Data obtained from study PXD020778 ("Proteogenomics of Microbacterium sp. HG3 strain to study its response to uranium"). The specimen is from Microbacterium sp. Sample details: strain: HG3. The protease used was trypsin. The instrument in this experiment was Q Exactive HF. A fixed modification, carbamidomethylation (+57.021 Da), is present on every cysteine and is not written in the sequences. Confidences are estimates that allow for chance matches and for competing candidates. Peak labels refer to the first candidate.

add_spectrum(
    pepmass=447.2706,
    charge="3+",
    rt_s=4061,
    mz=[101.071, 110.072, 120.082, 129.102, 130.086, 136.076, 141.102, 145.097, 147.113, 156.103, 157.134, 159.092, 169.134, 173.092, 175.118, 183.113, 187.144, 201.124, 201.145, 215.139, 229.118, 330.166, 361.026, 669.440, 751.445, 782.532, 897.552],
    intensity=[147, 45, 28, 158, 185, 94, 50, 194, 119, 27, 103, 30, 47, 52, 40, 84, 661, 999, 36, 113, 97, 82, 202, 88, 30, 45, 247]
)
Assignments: 147.113 is y1 +K; 669.440 is y6; 782.532 is y7 +I; 897.552 is y8 +D; 229.118 is b2 +DL; 330.166 is b3 +T; 129.102 is y1-H2O; 130.086 is y1-NH3; 201.124 is a2; 187.144 is int LT-CO; 215.139 is int LT
Best candidate: DLTIDIGRPLVK
Est. probability: 99%
Mods: none
Molecular formula: C60H106N16O18
Monoisotopic mass: 1338.7871 Da
Error: +2.1 ppm
Share of listed intensity explained: 70%
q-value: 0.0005
Residues the ladder does not order: D1-L2, G7-V11